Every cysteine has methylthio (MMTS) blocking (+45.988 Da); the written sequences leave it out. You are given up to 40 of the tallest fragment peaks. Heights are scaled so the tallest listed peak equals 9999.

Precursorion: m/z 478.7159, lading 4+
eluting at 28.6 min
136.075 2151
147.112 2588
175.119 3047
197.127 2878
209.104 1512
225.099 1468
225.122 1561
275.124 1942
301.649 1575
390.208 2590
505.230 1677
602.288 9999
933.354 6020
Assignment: HHTSELNSSTSEPDSQR
Estimated confidence: 90%
Also possible: none
Modifications: none; Elemental formula: C75H118N26O33; Precursor error: -0.5 ppm; Intensity explained: 53%; Backbone bonds with an ion: 5 of 16; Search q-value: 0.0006; Source protein: Iron transporter FTH1 (FTH1, P38310); Observed mass: 1910.834 Da; Residues whose order the peaks leave open: T3-E12, S15-Q16
Peak assignments:
136.075 2151 [n/a]
147.112 2588 [n/a]
175.119 3047 [y1]
197.127 2878 [n/a]
209.104 1512 [n/a]
225.099 1468 [n/a]
225.122 1561 [n/a]
275.124 1942 [b2]
301.649 1575 [y5 2+]
390.208 2590 [y3]
505.230 1677 [y4]
602.288 9999 [y5]
933.354 6020 [n/a]

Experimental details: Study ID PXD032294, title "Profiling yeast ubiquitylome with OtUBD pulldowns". Species: Saccharomyces cerevisiae. Digestion enzyme: trypsin. These spectra were measured on Q Exactive.